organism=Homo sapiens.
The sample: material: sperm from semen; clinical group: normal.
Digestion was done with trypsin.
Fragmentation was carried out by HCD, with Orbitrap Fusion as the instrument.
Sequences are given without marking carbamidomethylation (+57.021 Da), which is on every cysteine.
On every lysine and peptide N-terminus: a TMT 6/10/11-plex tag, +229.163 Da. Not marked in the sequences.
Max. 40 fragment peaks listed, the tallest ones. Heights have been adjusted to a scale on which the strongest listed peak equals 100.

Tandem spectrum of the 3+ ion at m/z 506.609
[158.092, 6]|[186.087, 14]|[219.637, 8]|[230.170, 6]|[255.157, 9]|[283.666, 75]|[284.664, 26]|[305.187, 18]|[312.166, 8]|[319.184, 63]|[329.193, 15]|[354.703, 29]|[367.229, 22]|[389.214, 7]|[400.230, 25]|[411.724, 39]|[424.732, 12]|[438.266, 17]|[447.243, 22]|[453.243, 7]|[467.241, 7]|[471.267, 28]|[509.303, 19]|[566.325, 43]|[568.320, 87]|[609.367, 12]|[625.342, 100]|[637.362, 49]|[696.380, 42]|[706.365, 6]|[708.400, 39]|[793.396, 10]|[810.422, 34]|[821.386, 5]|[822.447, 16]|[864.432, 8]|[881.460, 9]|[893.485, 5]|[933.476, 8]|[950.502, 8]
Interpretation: HAAGAANAGPAAGPR (99%)
Mods: only the fixed ones
Explained intensity: 94%
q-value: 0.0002
Protein: Leucine repeat adapter protein 25 (FAM89B, Q8N5H3)
Precursor neutral mass: 1516.805 Da
Labelled peaks: y7+ at 625.342, y6+ at 568.320, b4++ at 283.666, b5++ at 319.184, b5+ at 637.362, b4+ at 566.325, y8+ at 696.380, b7++ at 411.724, b6+ at 708.400, y9+ at 810.422, b6++ at 354.703, y5+ at 471.267, y6++ at 284.664, y4+ at 400.230, b1+ at 367.229, b8++ at 447.243, b3+ at 509.303, b2+ at 438.266, b7+ at 822.447, y3+ at 329.193, int. AN at 186.087, a5+ at 609.367, y9-NH3+ at 793.396, b3++ at 255.157, y10+ at 881.460, b9+ at 950.502, b9-NH3+ at 933.476, y10-NH3+ at 864.432, b2++ at 219.637, y3-NH3+ at 312.166, b9-NH3++ at 467.241, whole tag at 230.170, y1-NH3+ at 158.092, b8+ at 893.485